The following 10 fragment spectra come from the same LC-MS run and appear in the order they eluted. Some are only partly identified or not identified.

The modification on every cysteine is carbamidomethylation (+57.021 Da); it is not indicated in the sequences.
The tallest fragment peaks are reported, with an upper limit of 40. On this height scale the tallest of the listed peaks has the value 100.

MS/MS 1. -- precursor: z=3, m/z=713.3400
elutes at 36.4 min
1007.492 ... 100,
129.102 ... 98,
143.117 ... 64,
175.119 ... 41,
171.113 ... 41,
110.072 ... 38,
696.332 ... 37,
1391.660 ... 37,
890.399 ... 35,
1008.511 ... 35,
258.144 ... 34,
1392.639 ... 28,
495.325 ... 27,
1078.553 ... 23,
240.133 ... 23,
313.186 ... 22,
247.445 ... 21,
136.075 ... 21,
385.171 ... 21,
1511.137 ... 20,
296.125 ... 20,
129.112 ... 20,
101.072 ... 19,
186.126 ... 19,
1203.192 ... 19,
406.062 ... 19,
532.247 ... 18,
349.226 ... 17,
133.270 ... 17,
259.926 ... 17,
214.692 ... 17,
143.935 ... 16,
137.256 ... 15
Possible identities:
1. VASMAQSAPSEAPSCSPFGKK via the M+1 peak (prob. 0.85)
2. anything else (prob. 0.15)
Molecular formula: C90H145N25O31S2
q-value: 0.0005
From protein: 55 kDa erythrocyte membrane protein (MPP1, Q00013)
Matched peaks:
1007.492 ... 100 y9,
129.102 ... 98 y1-H2O,
143.117 ... 64 a2,
175.119 ... 41 ?,
171.113 ... 41 b2,
110.072 ... 38 ?,
696.332 ... 37 y13²⁺,
1391.660 ... 37 y13,
890.399 ... 35 ?,
1008.511 ... 35 ?,
258.144 ... 34 b3,
1392.639 ... 28 ?,
495.325 ... 27 ?,
1078.553 ... 23 ?,
240.133 ... 23 b3-H2O,
313.186 ... 22 ?,
247.445 ... 21 ?,
136.075 ... 21 ?,
385.171 ... 21 internal APSE,
1511.137 ... 20 ?,
296.125 ... 20 ?,
129.112 ... 20 ?,
101.072 ... 19 Q immonium,
186.126 ... 19 ?,
1203.192 ... 19 ?,
406.062 ... 19 ?,
532.247 ... 18 ?,
349.226 ... 17 ?,
133.270 ... 17 ?,
259.926 ... 17 ?,
214.692 ... 17 ?,
143.935 ... 16 ?,
137.256 ... 15 ?

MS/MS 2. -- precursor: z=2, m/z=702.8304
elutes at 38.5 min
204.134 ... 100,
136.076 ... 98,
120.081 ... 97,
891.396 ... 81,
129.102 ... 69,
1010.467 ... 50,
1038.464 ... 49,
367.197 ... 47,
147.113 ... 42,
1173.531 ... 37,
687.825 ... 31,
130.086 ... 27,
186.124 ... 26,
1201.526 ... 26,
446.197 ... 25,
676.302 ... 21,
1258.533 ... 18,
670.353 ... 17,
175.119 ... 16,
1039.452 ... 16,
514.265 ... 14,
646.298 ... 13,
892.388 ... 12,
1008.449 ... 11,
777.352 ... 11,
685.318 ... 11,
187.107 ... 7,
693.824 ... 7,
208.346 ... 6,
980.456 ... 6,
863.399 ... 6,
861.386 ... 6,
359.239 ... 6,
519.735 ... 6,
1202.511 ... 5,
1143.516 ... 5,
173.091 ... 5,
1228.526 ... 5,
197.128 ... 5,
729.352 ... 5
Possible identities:
1. [Delta:H(2)C(2)]-SSFRGDTNFYGK (prob. 0.80)
2. anything else (prob. 0.20)
Matched peaks:
204.134 ... 100 y2,
136.076 ... 98 Y immonium,
120.081 ... 97 F immonium,
891.396 ... 81 b8,
129.102 ... 69 y1-H2O,
1010.467 ... 50 a9,
1038.464 ... 49 b9,
367.197 ... 47 y3,
147.113 ... 42 y1,
1173.531 ... 37 a10,
687.825 ... 31 ?,
130.086 ... 27 y1-NH3,
186.124 ... 26 y2-H2O,
1201.526 ... 26 b10,
446.197 ... 25 b8²⁺,
676.302 ... 21 b6,
1258.533 ... 18 ?,
670.353 ... 17 ?,
175.119 ... 16 ?,
1039.452 ... 16 ?,
514.265 ... 14 y4,
646.298 ... 13 ?,
892.388 ... 12 ?,
1008.449 ... 11 ?,
777.352 ... 11 b7,
685.318 ... 11 ?,
187.107 ... 7 y2-NH3,
693.824 ... 7 prec-H2O²⁺,
208.346 ... 6 ?,
980.456 ... 6 ?,
863.399 ... 6 a8,
861.386 ... 6 ?,
359.239 ... 6 ?,
519.735 ... 6 b9²⁺,
1202.511 ... 5 ?,
1143.516 ... 5 ?,
173.091 ... 5 a2,
1228.526 ... 5 ?,
197.128 ... 5 ?,
729.352 ... 5 y6

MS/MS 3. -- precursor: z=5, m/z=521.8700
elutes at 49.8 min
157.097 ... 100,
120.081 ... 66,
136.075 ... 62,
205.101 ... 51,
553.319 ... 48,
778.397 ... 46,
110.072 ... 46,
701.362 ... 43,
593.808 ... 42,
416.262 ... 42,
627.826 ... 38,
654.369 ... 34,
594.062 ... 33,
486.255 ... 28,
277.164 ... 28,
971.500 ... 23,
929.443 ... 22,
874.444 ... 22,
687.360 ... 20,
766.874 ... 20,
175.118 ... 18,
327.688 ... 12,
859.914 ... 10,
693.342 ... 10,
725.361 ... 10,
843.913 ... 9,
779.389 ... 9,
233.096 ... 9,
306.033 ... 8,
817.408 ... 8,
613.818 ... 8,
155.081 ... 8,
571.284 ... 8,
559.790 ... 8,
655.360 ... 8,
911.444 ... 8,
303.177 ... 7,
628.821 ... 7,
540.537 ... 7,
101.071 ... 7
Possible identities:
1. TMVDRAEAERDVLFPGYTHLQR via the M+1 peak (prob. 0.90)
Molecular formula: C113H178N34O35S
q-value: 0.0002
From protein: Argininosuccinate lyase (ASL, P04424)
Matched peaks:
157.097 ... 100 ?,
120.081 ... 66 F immonium,
136.075 ... 62 Y immonium,
205.101 ... 51 a2,
553.319 ... 48 y4,
778.397 ... 46 ?,
110.072 ... 46 H immonium,
701.362 ... 43 ?,
593.808 ... 42 ?,
416.262 ... 42 y3,
627.826 ... 38 ?,
654.369 ... 34 y5,
594.062 ... 33 ?,
486.255 ... 28 y8²⁺,
277.164 ... 28 y4²⁺,
971.500 ... 23 y8,
929.443 ... 22 ?,
874.444 ... 22 y7,
687.360 ... 20 ?,
766.874 ... 20 ?,
175.118 ... 18 y1,
327.688 ... 12 y5²⁺,
859.914 ... 10 ?,
693.342 ... 10 ?,
725.361 ... 10 ?,
843.913 ... 9 ?,
779.389 ... 9 ?,
233.096 ... 9 b2,
306.033 ... 8 ?,
817.408 ... 8 b14²⁺,
613.818 ... 8 ?,
155.081 ... 8 internal PG,
571.284 ... 8 ?,
559.790 ... 8 y9²⁺,
655.360 ... 8 ?,
911.444 ... 8 ?,
303.177 ... 7 y2,
628.821 ... 7 ?,
540.537 ... 7 ?,
101.071 ... 7 Q immonium

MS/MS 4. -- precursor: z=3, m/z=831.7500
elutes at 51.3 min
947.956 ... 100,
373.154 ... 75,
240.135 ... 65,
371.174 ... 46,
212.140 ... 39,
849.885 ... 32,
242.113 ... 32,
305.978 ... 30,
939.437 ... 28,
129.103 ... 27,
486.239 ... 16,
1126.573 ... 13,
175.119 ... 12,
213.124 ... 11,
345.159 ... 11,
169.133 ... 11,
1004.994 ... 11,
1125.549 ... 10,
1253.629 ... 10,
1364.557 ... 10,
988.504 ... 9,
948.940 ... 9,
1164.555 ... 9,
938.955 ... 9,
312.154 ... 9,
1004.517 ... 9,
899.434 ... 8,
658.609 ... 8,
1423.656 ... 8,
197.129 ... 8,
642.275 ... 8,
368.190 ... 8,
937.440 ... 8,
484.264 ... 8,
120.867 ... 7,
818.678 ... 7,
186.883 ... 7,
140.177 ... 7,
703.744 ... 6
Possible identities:
1. [Formyl]-NVMLLPVGSADDGAHSQNEKLNR (prob. 0.35)
2. anything else (prob. 0.65)
Matched peaks:
947.956 ... 100 y18²⁺,
373.154 ... 75 b3,
240.135 ... 65 ?,
371.174 ... 46 ?,
212.140 ... 39 ?,
849.885 ... 32 y16²⁺,
242.113 ... 32 b2,
305.978 ... 30 ?,
939.437 ... 28 y18-NH3²⁺,
129.103 ... 27 ?,
486.239 ... 16 b4,
1126.573 ... 13 y21²⁺,
175.119 ... 12 y1,
213.124 ... 11 ?,
345.159 ... 11 a3,
169.133 ... 11 internal PV-CO,
1004.994 ... 11 ?,
1125.549 ... 10 b11,
1253.629 ... 10 y11,
1364.557 ... 10 ?,
988.504 ... 9 y8,
948.940 ... 9 ?,
1164.555 ... 9 ?,
938.955 ... 9 y18-H2O²⁺,
312.154 ... 9 ?,
1004.517 ... 9 ?,
899.434 ... 8 y17²⁺,
658.609 ... 8 ?,
1423.656 ... 8 ?,
197.129 ... 8 internal PV,
642.275 ... 8 ?,
368.190 ... 8 ?,
937.440 ... 8 ?,
484.264 ... 8 ?,
120.867 ... 7 ?,
818.678 ... 7 ?,
186.883 ... 7 ?,
140.177 ... 7 ?,
703.744 ... 6 ?

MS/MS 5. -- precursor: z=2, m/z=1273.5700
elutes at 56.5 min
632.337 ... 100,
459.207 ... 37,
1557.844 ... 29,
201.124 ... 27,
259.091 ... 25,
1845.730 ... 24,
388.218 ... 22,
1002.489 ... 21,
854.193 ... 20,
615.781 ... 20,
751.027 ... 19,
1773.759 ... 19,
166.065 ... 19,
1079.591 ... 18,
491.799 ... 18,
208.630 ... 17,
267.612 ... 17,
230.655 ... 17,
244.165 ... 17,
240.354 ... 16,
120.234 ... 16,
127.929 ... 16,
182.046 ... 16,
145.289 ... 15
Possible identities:
1. TVEEIEACMAGCDKAFTPFSGPK via the M+1 peak (prob. 0.90)
Molecular formula: C109H169N27O37S3
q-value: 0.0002
From protein: Xaa-Pro dipeptidase (PEPD, P12955)
Matched peaks:
632.337 ... 100 y6,
459.207 ... 37 b4,
1557.844 ... 29 ?,
201.124 ... 27 b2,
259.091 ... 25 internal EE,
1845.730 ... 24 ?,
388.218 ... 22 y4,
1002.489 ... 21 ?,
854.193 ... 20 ?,
615.781 ... 20 ?,
751.027 ... 19 ?,
1773.759 ... 19 y16,
166.065 ... 19 ?,
1079.591 ... 18 y10,
491.799 ... 18 ?,
208.630 ... 17 ?,
267.612 ... 17 ?,
230.655 ... 17 ?,
244.165 ... 17 y2,
240.354 ... 16 ?,
120.234 ... 16 ?,
127.929 ... 16 ?,
182.046 ... 16 ?,
145.289 ... 15 ?

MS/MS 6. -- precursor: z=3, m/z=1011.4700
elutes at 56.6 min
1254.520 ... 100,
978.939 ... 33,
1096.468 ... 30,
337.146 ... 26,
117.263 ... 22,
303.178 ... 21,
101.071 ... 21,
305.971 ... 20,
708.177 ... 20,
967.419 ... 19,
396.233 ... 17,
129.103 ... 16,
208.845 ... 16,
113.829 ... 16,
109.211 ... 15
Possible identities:
1. ANKVNWQSYLQGQM[Oxidation]ISAEDCEFIQR via the M+1 peak (prob. 0.15)
2. AN[Deamidated]KVNWQSYLQGQM[Oxidation]ISAEDCEFIQR (prob. 0.15)
3. ANKVN[Deamidated]WQSYLQGQM[Oxidation]ISAEDCEFIQR (prob. 0.15)
4. anything else (prob. 0.55)
Matched peaks for the leading candidate:
1254.520 ... 100 y10,
978.939 ... 33 ?,
1096.468 ... 30 y8,
337.146 ... 26 ?,
117.263 ... 22 ?,
303.178 ... 21 y2,
101.071 ... 21 Q immonium,
305.971 ... 20 ?,
708.177 ... 20 ?,
967.419 ... 19 y7,
396.233 ... 17 ?,
129.103 ... 16 ?,
208.845 ... 16 ?,
113.829 ... 16 ?,
109.211 ... 15 ?

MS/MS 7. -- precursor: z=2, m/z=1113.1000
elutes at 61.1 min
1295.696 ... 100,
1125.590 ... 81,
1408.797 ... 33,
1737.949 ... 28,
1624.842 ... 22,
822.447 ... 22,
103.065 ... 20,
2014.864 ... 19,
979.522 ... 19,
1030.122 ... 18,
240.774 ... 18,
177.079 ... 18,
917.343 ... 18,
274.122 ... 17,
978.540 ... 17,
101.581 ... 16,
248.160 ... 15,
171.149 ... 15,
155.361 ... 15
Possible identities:
1. VVQCISELGIFGVYVRQEK via the M+1 peak (prob. 0.90)
Molecular formula: C100H162N26O29S
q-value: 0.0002
From protein: Glutathione synthetase (GSS, P48637)
Matched peaks:
1295.696 ... 100 y11,
1125.590 ... 81 y9,
1408.797 ... 33 y12,
1737.949 ... 28 y15,
1624.842 ... 22 y14,
822.447 ... 22 y6,
103.065 ... 20 ?,
2014.864 ... 19 ?,
979.522 ... 19 ?,
1030.122 ... 18 ?,
240.774 ... 18 ?,
177.079 ... 18 ?,
917.343 ... 18 ?,
274.122 ... 17 internal CI,
978.540 ... 17 y8,
101.581 ... 16 ?,
248.160 ... 15 ?,
171.149 ... 15 a2,
155.361 ... 15 ?

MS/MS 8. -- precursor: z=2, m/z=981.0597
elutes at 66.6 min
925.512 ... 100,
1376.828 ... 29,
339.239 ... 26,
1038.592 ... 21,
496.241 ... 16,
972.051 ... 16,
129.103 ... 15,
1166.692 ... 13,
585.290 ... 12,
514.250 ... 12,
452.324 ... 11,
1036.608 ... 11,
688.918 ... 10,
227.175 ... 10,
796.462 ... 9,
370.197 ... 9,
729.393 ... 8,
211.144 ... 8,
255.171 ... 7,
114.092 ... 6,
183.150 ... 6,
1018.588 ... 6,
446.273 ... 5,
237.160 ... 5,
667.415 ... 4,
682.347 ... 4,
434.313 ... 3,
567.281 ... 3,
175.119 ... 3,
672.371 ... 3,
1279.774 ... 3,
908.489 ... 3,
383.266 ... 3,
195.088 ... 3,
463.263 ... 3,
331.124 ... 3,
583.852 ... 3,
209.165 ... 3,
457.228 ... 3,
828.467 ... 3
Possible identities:
1. [Acetyl]-VLDSGAPIKIPVGPETLGR (prob. 0.85)
2. anything else (prob. 0.15)
Molecular formula: C88H149N23O27
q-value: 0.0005
From protein: ATP synthase F(1) complex subunit beta, mitochondrial (ATP5F1B, P06576)
Matched peaks:
925.512 ... 100 y9,
1376.828 ... 29 y13,
339.239 ... 26 internal PIK,
1038.592 ... 21 y10,
496.241 ... 16 b5-H2O,
972.051 ... 16 prec-H2O²⁺,
129.103 ... 15 ?,
1166.692 ... 13 y11,
585.290 ... 12 b6,
514.250 ... 12 b5,
452.324 ... 11 internal PIKI,
1036.608 ... 11 b10,
688.918 ... 10 y13²⁺,
227.175 ... 10 a2,
796.462 ... 9 y16²⁺,
370.197 ... 9 b3,
729.393 ... 8 y7,
211.144 ... 8 internal PI,
255.171 ... 7 b2,
114.092 ... 6 a1,
183.150 ... 6 internal PI-CO,
1018.588 ... 6 b10-H2O,
446.273 ... 5 y4,
237.160 ... 5 b2-H2O,
667.415 ... 4 ?,
682.347 ... 4 b7,
434.313 ... 3 ?,
567.281 ... 3 b6-H2O,
175.119 ... 3 y1,
672.371 ... 3 y6,
1279.774 ... 3 y12,
908.489 ... 3 y9-NH3,
383.266 ... 3 ?,
195.088 ... 3 ?,
463.263 ... 3 y9²⁺,
331.124 ... 3 internal DSGA,
583.852 ... 3 y11²⁺,
209.165 ... 3 ?,
457.228 ... 3 b4,
828.467 ... 3 y8

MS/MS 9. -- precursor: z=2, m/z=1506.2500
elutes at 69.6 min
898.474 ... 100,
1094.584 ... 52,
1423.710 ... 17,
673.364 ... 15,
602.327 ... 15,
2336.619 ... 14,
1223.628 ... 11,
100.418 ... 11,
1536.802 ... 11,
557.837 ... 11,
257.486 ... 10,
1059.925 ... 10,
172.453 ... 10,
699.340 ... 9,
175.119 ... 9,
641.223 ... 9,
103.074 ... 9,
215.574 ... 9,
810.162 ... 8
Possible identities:
1. LLGSDGSPLMDM[Oxidation]LQLAEEPVPQAGQELR via the M+1 peak (prob. 0.50)
2. LLGSDGSPLM[Oxidation]DMLQLAEEPVPQAGQELR via the M+1 peak (prob. 0.40)
From protein: Nicotinate phosphoribosyltransferase (NAPRT, Q6XQN6)
Matched peaks for the leading candidate:
898.474 ... 100 y8,
1094.584 ... 52 y10,
1423.710 ... 17 y13,
673.364 ... 15 y6,
602.327 ... 15 y5,
2336.619 ... 14 ?,
1223.628 ... 11 y11,
100.418 ... 11 ?,
1536.802 ... 11 y14,
557.837 ... 11 ?,
257.486 ... 10 ?,
1059.925 ... 10 ?,
172.453 ... 10 ?,
699.340 ... 9 ?,
175.119 ... 9 y1,
641.223 ... 9 ?,
103.074 ... 9 ?,
215.574 ... 9 ?,
810.162 ... 8 ?

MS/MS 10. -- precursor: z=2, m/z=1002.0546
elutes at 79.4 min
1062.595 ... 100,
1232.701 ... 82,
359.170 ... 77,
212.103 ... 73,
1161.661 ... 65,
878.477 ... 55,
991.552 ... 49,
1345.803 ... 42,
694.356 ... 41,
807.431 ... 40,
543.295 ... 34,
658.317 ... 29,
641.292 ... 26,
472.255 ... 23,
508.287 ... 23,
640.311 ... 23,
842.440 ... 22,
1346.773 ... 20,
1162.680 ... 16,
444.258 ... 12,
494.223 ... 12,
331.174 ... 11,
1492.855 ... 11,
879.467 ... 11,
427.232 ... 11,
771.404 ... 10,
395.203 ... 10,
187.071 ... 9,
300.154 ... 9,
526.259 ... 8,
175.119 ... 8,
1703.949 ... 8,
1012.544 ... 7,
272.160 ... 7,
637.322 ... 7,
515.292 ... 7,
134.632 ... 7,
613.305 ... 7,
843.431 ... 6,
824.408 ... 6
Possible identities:
1. [Acetyl]-SGLPNFLAVALALGELGYR (prob. 0.30)
2. anything else (prob. 0.70)
Matched peaks:
1062.595 ... 100 y10,
1232.701 ... 82 y12,
359.170 ... 77 internal PNF,
212.103 ... 73 internal PN,
1161.661 ... 65 y11,
878.477 ... 55 y8,
991.552 ... 49 y9,
1345.803 ... 42 ?,
694.356 ... 41 y6,
807.431 ... 40 y7,
543.295 ... 34 internal PNFLA,
658.317 ... 29 b6,
641.292 ... 26 b6-NH3,
472.255 ... 23 internal LPNF,
508.287 ... 23 y4,
640.311 ... 23 b6-H2O,
842.440 ... 22 b8,
1346.773 ... 20 ?,
1162.680 ... 16 ?,
444.258 ... 12 ?,
494.223 ... 12 b5-NH3,
331.174 ... 11 ?,
1492.855 ... 11 y14,
879.467 ... 11 ?,
427.232 ... 11 ?,
771.404 ... 10 b7,
395.203 ... 10 y3,
187.071 ... 9 b2,
300.154 ... 9 b3,
526.259 ... 8 ?,
175.119 ... 8 y1,
1703.949 ... 8 y16,
1012.544 ... 7 b10,
272.160 ... 7 a3,
637.322 ... 7 y5,
515.292 ... 7 ?,
134.632 ... 7 ?,
613.305 ... 7 ?,
843.431 ... 6 ?,
824.408 ... 6 ?

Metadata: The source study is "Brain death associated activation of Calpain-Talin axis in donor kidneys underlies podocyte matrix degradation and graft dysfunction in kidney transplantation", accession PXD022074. The biological material was derived from Homo sapiens. Sample details: run type: fraction series; material: kidney cortex biopsy, pooled; fraction: gel slice 13. Protein cleavage by trypsin. The instrument was Q Exactive HF.